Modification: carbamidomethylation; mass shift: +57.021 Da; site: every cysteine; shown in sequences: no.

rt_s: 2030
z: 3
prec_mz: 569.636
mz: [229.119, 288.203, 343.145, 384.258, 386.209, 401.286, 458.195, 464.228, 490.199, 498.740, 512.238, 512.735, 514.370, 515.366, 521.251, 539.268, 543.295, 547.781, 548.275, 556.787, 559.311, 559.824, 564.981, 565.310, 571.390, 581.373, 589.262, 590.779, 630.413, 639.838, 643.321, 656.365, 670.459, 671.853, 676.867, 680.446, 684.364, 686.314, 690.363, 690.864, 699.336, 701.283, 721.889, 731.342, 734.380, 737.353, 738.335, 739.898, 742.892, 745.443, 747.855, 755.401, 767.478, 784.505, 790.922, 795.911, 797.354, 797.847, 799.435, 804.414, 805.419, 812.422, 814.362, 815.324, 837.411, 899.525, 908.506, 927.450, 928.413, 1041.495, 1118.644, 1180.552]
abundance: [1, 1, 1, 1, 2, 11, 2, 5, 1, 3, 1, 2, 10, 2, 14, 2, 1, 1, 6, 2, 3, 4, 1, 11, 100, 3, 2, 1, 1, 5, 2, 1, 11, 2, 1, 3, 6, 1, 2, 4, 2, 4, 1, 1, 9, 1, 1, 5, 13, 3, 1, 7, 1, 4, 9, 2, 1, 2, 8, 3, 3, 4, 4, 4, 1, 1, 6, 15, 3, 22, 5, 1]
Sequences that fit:
- VEVTCPIYDLEIKK (0.90)
Mods: only the fixed ones
Formula: C77H127N17O24S
Matched intensity: 12%
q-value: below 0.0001
From protein: Polyphosphate kinase (ppk, A0A444VX40)
Order not fixed by the main ion series: L10-K14
Matched peaks:
y7 908.506
y10++ 639.838
y12++ 739.898
y9 1118.644
y9++ 559.824
y11++ 13C 690.864
y13++ 804.414
y6 745.443
y11++ 690.363
b5 589.262
y13-NH3++ 795.911
y5 630.413
b6 686.314
b2 229.119

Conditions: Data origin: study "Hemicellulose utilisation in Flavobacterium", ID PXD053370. Species sampled: Flavobacterium sp. F52. Sample conditions: material: whole cells; medium: minimal A medium with glucose. Protein digestion was performed with trypsin. MS instrument: Orbitrap Fusion.